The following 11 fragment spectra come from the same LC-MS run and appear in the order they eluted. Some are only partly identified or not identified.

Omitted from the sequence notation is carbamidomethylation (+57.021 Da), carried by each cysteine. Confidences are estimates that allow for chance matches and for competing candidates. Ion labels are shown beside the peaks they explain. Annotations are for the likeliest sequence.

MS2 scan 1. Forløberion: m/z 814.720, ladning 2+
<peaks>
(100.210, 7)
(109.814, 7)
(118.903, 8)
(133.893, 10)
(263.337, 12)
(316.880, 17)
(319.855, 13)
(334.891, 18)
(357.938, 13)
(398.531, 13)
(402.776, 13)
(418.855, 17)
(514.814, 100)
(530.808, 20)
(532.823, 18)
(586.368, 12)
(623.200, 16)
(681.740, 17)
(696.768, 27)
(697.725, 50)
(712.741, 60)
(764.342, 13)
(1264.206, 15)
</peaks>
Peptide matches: no peptide assigned

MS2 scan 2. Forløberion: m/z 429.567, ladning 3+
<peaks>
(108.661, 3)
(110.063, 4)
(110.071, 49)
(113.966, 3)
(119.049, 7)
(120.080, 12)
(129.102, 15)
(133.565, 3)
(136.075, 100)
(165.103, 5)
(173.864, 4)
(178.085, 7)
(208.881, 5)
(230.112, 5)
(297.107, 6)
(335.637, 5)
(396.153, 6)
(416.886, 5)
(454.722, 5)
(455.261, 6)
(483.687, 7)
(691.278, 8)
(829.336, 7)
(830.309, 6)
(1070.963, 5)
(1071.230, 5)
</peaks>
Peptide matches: no reliable match

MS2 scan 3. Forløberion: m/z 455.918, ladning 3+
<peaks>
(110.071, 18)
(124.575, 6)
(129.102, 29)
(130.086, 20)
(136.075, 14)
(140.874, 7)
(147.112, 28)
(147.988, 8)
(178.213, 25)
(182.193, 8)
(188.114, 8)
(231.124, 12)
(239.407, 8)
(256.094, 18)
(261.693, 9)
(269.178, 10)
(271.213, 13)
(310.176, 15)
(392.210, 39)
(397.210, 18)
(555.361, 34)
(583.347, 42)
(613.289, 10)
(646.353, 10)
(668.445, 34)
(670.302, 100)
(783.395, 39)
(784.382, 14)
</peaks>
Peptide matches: no confident match

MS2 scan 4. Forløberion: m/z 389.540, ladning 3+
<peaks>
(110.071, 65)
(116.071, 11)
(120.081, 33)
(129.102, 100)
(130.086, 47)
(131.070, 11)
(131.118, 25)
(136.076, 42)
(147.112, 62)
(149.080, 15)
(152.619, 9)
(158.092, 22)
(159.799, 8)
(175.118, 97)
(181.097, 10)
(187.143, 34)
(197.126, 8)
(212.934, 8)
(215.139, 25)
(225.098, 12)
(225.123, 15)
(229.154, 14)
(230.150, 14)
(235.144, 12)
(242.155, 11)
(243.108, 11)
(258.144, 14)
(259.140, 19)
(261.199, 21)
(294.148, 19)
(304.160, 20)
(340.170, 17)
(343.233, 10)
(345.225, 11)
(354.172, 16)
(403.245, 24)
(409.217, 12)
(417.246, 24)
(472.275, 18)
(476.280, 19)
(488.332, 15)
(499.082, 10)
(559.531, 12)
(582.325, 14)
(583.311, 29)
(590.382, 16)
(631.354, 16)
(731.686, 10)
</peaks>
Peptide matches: no reliable match

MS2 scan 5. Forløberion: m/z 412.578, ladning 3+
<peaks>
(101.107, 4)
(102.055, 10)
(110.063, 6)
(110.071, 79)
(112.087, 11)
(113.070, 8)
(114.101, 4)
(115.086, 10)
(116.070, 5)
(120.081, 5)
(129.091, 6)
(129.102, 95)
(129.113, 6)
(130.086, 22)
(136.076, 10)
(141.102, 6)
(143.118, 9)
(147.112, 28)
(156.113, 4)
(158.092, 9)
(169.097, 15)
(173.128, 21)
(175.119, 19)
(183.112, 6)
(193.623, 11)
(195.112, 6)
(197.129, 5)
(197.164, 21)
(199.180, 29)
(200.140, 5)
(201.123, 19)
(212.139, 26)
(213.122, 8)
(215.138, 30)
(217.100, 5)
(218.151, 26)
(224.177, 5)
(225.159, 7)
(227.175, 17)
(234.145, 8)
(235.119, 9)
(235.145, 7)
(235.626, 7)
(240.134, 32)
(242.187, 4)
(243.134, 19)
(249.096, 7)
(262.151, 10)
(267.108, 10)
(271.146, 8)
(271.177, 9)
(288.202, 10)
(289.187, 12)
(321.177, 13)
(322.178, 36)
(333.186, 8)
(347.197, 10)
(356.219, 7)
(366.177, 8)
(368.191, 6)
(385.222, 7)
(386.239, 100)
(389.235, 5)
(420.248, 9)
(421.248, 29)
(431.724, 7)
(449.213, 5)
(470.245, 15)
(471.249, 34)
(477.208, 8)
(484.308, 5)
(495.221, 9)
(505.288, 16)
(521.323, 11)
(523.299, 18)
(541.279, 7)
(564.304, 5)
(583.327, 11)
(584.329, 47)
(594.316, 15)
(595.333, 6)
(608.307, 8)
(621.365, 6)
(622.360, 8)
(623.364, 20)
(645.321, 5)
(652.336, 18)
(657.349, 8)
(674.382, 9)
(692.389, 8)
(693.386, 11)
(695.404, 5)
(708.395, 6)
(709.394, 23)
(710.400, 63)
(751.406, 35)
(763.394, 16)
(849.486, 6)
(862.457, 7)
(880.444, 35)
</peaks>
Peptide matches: none found

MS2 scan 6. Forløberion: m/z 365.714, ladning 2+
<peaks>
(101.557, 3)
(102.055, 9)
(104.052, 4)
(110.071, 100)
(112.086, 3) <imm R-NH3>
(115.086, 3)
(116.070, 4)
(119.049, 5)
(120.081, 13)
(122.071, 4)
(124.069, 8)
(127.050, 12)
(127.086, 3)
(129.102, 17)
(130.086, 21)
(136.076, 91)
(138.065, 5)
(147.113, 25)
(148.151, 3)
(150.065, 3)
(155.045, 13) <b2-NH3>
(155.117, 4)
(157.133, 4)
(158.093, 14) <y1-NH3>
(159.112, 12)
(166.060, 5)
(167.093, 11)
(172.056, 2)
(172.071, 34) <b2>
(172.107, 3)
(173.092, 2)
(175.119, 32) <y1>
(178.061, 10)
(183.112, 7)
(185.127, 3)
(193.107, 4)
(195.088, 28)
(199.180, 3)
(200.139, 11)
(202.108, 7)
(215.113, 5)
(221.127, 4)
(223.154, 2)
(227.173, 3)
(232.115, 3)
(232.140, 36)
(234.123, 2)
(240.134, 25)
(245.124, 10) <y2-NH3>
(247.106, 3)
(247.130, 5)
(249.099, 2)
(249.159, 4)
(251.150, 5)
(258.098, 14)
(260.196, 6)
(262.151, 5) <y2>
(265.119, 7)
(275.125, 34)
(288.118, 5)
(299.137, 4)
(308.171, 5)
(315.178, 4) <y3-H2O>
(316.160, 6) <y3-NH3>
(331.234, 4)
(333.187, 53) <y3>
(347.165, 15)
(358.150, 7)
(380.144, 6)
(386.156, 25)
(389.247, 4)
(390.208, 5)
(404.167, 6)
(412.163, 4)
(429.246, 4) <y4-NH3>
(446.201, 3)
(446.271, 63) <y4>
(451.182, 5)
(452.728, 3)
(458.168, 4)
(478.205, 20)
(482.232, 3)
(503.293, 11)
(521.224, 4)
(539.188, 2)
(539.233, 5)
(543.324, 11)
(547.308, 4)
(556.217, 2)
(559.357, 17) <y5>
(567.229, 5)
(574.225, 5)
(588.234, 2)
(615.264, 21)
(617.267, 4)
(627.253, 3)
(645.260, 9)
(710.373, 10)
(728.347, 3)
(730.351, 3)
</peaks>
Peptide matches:
1. GNILASR, probability 85%
2. another sequence or form, probability 15%
Another precursor seems to contribute: HHEYYLHMDGR/4 at m/z 365.17, with y2 232.140, b2 275.125, y3 347.165, b3 404.167, y4 478.205, b4 567.229, y5 615.264, y6 728.347

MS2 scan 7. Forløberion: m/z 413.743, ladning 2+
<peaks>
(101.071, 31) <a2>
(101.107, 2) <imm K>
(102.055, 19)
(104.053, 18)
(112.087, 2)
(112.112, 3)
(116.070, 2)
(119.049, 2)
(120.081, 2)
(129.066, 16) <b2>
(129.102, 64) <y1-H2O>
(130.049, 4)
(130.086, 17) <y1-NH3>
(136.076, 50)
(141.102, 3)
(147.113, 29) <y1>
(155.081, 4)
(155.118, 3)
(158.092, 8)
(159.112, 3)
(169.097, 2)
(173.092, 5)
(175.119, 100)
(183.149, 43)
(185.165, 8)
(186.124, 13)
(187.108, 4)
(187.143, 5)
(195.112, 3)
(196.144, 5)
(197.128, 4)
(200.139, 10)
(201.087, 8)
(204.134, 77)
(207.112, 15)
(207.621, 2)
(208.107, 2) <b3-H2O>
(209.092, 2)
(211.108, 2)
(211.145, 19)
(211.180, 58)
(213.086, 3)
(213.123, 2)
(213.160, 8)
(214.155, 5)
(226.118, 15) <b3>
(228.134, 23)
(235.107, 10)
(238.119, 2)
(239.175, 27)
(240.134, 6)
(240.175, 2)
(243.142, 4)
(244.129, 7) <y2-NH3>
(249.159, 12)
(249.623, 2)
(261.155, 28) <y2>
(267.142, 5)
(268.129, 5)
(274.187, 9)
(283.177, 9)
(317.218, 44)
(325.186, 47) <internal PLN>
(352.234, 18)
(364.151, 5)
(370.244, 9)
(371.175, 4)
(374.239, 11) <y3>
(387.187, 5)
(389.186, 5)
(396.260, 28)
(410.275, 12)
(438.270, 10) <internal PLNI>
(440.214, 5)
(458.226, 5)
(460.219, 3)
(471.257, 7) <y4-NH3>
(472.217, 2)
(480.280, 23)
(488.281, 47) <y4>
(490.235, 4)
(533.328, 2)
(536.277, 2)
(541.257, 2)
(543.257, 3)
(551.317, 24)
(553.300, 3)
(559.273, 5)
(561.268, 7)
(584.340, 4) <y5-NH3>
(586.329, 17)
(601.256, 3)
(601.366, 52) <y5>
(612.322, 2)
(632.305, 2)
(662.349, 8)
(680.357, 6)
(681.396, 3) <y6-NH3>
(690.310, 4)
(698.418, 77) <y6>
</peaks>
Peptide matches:
1. GAPLNINK, probability 95%

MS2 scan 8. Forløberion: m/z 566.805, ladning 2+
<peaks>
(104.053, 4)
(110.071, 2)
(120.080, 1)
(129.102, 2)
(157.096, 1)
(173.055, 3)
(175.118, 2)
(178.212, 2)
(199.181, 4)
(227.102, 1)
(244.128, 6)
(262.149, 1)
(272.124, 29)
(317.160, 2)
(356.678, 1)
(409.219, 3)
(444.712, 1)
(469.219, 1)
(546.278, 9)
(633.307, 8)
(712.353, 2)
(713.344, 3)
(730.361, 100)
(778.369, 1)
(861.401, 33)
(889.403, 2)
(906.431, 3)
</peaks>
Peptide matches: not identified

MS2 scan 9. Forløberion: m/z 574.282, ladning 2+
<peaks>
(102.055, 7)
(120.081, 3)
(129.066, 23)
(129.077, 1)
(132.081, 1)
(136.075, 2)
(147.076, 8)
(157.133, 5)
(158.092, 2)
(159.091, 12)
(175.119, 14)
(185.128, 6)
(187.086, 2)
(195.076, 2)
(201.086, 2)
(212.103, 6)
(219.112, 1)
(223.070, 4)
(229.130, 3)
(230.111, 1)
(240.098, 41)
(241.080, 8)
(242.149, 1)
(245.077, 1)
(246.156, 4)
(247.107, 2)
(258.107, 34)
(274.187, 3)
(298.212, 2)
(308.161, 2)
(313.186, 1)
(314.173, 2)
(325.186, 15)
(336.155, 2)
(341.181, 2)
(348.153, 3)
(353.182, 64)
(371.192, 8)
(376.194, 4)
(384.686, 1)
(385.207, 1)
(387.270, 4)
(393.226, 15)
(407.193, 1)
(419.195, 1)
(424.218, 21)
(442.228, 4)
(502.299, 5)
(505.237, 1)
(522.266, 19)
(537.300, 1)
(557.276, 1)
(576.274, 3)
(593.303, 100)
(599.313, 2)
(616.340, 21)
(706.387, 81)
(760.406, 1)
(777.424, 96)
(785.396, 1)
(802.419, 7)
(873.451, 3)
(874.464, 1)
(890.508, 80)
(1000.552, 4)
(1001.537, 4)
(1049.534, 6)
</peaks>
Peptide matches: no peptide assigned

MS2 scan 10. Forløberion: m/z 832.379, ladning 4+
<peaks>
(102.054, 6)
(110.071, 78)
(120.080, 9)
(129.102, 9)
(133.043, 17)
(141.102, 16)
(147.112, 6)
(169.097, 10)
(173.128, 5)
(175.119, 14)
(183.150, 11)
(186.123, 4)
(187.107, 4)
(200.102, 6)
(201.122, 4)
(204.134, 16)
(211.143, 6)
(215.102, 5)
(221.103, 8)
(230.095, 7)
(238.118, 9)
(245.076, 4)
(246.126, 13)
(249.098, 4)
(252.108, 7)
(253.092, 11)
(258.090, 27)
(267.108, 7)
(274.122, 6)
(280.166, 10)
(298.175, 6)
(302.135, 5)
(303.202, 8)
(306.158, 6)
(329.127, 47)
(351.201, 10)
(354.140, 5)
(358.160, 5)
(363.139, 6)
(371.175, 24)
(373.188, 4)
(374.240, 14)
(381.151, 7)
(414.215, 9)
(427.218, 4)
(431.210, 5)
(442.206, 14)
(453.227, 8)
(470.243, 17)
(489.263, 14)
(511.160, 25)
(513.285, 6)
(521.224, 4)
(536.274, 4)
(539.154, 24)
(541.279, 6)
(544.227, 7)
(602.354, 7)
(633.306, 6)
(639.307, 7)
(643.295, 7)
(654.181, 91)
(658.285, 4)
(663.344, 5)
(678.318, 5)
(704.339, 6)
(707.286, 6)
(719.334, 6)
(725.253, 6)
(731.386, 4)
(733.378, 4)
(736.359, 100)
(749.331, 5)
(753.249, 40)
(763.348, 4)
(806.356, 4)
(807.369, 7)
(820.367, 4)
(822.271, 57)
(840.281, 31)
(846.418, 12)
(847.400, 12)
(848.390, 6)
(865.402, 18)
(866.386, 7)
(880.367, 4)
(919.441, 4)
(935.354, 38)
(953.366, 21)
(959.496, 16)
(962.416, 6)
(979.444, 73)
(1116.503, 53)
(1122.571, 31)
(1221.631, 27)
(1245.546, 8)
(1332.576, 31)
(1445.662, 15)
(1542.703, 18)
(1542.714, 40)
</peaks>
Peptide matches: unknown
Several fragments fit a peptide of similar m/z: APCIVYIDEIDAVGK/2 at m/z 831.92, with y1 147.112, b2 169.097, y2 204.134, y3 303.202, b3 329.127, y4 374.240, y5 489.263, b5 541.279, y6 602.354, b6 704.339, y8 846.418, y10 1122.571, y11 1221.631

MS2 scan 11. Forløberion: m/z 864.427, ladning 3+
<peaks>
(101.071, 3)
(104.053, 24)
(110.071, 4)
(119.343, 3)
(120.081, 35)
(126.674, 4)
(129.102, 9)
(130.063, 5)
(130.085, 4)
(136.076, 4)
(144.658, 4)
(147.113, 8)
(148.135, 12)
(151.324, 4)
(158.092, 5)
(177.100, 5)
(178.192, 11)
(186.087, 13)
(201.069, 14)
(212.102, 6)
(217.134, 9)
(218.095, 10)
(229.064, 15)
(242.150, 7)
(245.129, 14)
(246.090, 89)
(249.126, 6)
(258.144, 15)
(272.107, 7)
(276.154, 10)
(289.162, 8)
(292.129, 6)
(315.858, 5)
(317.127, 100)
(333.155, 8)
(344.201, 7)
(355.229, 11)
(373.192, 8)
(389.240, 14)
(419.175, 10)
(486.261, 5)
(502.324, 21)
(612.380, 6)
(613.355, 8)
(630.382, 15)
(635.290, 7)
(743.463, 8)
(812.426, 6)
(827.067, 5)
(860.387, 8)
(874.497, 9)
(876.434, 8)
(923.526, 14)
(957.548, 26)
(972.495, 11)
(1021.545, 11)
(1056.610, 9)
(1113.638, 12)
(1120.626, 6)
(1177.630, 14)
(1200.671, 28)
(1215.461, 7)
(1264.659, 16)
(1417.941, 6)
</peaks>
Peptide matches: no peptide assigned
Several fragments fit a peptide of similar m/z: MNAFSGVM[Oxidation]MLQLLEK/2 at m/z 864.43, with y1 147.113, b2 246.090, y2 276.154, b3 317.127, y3 389.240, y4 502.324, y5 630.382, y6 743.463, y8 1021.545, y10 1177.630, y11 1264.659

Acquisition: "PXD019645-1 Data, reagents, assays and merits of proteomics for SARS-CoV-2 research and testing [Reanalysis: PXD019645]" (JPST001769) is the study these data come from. Cell line proteomes, likely fractionated for deep coverage and in part stable isotope labelled; LC-MS/MS on Orbitrap Fusion Lumos; reprocessed with MaxQuant. Protein digestion was performed with trypsin. Source instrument: Orbitrap Fusion Lumos.